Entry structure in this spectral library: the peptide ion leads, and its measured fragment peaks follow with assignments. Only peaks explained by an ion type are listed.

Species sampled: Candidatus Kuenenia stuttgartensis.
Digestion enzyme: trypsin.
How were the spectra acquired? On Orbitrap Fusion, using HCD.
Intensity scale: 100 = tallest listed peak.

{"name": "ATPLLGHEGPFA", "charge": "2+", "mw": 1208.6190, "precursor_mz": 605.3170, "peakList": [[120.081, 13, "imm(F)"], [145.098, 30, "a2"], [173.093, 26, "b2"], [252.136, 10, "b3-H2O"], [270.146, 7, "b3"], [308.173, 9, "int(LGH)"], [324.132, 10, "int(GHE)"], [324.230, 8, "int(PLL)"], [334.178, 16, "y3"], [383.231, 9, "b4"], [391.199, 9, "y4"], [401.218, 24, "b8-H2O 2+"], [437.217, 16, "int(LGHE)"], [510.272, 7, "y10-H2O 2+"], [518.311, 18, "int(PLLGH)"], [519.277, 73, "y10 2+"], [520.243, 9, "y5"], [647.355, 23, "int(PLLGHE)"], [657.303, 20, "y6"], [714.324, 48, "y7"], [809.400, 18, "y8-H2O"], [827.409, 100, "y8"], [876.462, 7, "b9"], [940.493, 46, "y9"], [1037.546, 52, "y10"]]}
Match probability: 99%

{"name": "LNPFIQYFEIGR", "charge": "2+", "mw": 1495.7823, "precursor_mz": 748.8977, "peakList": [[120.082, 18, "imm(F)"], [200.141, 10, "a2"], [211.109, 11, "b2-NH3"], [228.135, 26, "b2"], [232.142, 10, "y2"], [345.226, 13, "y3"], [358.214, 15, "int(PFI)"], [359.174, 7, "int(NPF)"], [455.231, 9, "b4-NH3"], [472.258, 8, "b4"], [474.270, 10, "y4"], [486.274, 12, "int(PFIQ)"], [621.339, 33, "y5"], [635.338, 46, "y10 2+"], [649.338, 5, "int(PFIQY)"], [784.403, 65, "y6"], [894.451, 10, "y7-H2O"], [895.433, 14, "y7-NH3"], [912.462, 100, "y7"], [1025.547, 95, "y8"], [1172.616, 37, "y9"], [1269.669, 74, "y10"]]}
Match probability: 99%

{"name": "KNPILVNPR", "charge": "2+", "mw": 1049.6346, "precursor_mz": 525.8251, "peakList": [[175.120, 7, "y1"], [225.136, 2, "b2-H2O"], [226.120, 13, "b2-NH3"], [243.147, 9, "b2"], [255.147, 2, "y2-NH3"], [272.173, 3, "y2"], [324.230, 2, "int(PIL)"], [325.189, 2, "int(NPI)"], [369.190, 3, "y3-NH3"], [386.217, 4, "y3"], [404.758, 11, "y7 2+"], [438.272, 3, "int(NPIL)"], [461.779, 2, "y8 2+"], [485.286, 11, "y4"], [517.315, 2, "precursor-NH3 2+"], [598.371, 24, "y5"], [711.455, 7, "y6"], [808.508, 100, "y7"], [922.552, 18, "y8"]]}
Match probability: 99%

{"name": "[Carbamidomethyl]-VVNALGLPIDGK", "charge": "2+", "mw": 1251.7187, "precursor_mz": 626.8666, "peakList": [[129.103, 98, "a1"], [147.114, 3, "y1"], [183.150, 9, "int(LP-CO)"], [186.088, 3, "int(NA)"], [204.135, 7, "y2"], [211.145, 5, "int(LP)"], [228.172, 95, "a2"], [256.167, 25, "b2"], [268.167, 2, "int(GLP)"], [285.157, 2, "int(VNA)"], [299.173, 4, "int(NAL)"], [301.152, 2, "y3-H2O"], [319.163, 15, "y3"], [326.173, 12, "int(PID)"], [356.195, 10, "int(NALG)"], [370.210, 24, "b3"], [383.194, 3, "int(PIDG)"], [432.247, 2, "y4"], [441.248, 23, "b4"], [511.290, 11, "y5-H2O"], [529.301, 100, "y5"], [554.332, 2, "b5"], [594.328, 2, "b6-NH3"], [611.354, 4, "b6"], [642.385, 9, "y6"], [699.407, 41, "y7"], [812.492, 23, "y8"], [883.529, 15, "y9"], [979.565, 2, "y10-H2O"], [980.547, 8, "y10-NH3"], [997.573, 58, "y10"], [1096.641, 9, "y11"]]}
Match probability: 85%